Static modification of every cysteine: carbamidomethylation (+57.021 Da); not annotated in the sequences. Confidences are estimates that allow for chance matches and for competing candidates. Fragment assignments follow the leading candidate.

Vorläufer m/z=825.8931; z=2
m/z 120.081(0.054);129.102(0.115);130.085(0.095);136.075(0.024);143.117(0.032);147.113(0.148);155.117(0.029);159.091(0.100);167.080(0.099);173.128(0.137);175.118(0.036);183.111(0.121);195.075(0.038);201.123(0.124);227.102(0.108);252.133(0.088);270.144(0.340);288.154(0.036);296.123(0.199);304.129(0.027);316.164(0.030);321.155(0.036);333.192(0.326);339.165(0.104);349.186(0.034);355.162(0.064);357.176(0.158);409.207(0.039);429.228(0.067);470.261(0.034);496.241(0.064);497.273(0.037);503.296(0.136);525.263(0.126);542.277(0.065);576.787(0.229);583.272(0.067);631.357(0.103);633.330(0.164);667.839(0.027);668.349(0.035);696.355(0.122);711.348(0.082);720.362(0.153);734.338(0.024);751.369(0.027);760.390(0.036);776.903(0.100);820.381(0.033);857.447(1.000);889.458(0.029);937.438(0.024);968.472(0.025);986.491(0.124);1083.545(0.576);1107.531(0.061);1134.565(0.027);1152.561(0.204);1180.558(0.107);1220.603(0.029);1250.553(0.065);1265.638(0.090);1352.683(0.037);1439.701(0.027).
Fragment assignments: y1 at 147.113, y2 at 333.192, y4 at 503.296, y5 at 631.357, y6 at 760.390, y7 at 857.447, y7++ at 429.228, y8 at 986.491, y9 at 1083.545, y9++ at 542.277, y10 at 1250.553, b2 at 201.123, b3 at 288.154, y1-H2O at 129.102, y1-NH3 at 130.085, y2-NH3 at 316.164, y8-H2O at 968.472, y10-H3PO4 at 1152.561, y10-H3PO4++ at 576.787, y11-H3PO4 at 1265.638, y11-H3PO4++ at 633.330, y12-H3PO4 at 1352.683, y13-H3PO4 at 1439.701, y13-H3PO4++ at 720.362, b2-H2O at 183.111, b3-H2O at 270.144, b5-H3PO4 at 470.261, b7-H3PO4 at 696.355, b11-H3PO4 at 1107.531, b12-H3PO4 at 1220.603, a2 at 173.128, precursor-H3PO4++ at 776.903, int PE at 227.102, int PEQ at 355.162, int PEQGI at 525.263, int PEQGIW at 711.348, imm(W) at 159.091
Candidate sequences:
- ISSLS(ph)PEPEQGIWK	very strong
PTMs: phosphorylation on S5 | Chemical formula: C71H112N17O26P | Calculated monoisotopic mass: 1649.7702 Da | Protein: Protein FAM76B (fam76b, Q566M1)

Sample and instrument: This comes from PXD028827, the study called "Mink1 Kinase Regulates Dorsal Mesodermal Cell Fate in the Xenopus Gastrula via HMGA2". Biological source: Xenopus tropicalis. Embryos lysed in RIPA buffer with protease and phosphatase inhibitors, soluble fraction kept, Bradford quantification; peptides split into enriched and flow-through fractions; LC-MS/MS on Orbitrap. Sample details: material: whole embryo lysate, soluble fraction; genotype: mink1 crispant; treatment: Cas9 with mink1 sgRNA injection; time: stage 11.5. Data acquired on LTQ Orbitrap Elite.